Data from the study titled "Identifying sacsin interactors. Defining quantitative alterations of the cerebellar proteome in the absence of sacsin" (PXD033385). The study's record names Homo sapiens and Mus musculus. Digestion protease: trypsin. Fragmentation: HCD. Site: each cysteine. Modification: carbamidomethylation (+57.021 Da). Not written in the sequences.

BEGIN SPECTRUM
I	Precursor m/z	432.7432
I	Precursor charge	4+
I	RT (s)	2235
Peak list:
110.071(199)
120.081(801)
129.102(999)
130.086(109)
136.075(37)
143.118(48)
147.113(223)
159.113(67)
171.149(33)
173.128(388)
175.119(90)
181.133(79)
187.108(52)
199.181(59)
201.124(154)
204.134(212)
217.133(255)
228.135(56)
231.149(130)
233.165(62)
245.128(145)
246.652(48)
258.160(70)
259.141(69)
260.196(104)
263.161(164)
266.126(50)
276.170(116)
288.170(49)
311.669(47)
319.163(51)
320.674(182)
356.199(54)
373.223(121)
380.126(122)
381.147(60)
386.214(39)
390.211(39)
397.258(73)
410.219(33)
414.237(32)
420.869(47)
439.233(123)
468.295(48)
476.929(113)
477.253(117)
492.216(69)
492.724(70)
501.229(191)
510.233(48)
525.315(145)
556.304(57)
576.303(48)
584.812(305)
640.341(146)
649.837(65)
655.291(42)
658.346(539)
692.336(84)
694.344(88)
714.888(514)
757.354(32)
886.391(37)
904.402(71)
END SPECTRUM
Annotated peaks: 175.12 y1 +R; 556.30 y9++; 584.81 y10++ +G; 390.21 y10+++; 658.35 y11++ +F; 439.23 y11+++; 714.89 y12++ +L; 476.93 y12+++; 187.11 b2 +VS; 576.30 y10-NH3++; 649.84 y11-NH3++; 159.11 a2; 110.07 H immonium; 120.08 F immonium
ID: VSILFGHENRVSTLR (prob. 90%)
Mods: none
Theoretical neutral mass: 1726.9479 Da
Bonds covered: 6 of 14